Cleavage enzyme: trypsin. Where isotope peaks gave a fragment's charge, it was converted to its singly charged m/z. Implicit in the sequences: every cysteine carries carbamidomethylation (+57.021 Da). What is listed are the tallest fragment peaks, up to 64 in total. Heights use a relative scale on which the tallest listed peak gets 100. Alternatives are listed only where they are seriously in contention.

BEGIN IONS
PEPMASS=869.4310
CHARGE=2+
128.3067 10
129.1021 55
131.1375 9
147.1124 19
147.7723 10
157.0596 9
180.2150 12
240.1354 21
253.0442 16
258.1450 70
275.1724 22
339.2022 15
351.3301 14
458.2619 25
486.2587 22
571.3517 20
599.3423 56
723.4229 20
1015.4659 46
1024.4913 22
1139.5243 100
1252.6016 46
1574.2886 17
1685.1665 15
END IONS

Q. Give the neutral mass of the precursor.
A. It is 1736.847 Da, since (m/z − 1.00728) × 2 gives that value.

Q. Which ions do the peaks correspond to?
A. y1 147.11, y2 275.17, y9 1024.49, y10 1139.52, y11 1252.60, b2 258.15, b4 486.26, b5 599.34, b9 1015.47, y1-H2O 129.10, y4-NH3 458.26, b2-H2O 240.14

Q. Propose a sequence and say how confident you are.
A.
#1 KEDLLN[Deamidated]GEDFTTVQK (very high)

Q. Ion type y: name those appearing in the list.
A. y1, y2, y9, y10 and y11.

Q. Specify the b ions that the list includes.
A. b2, b4, b5 and b9.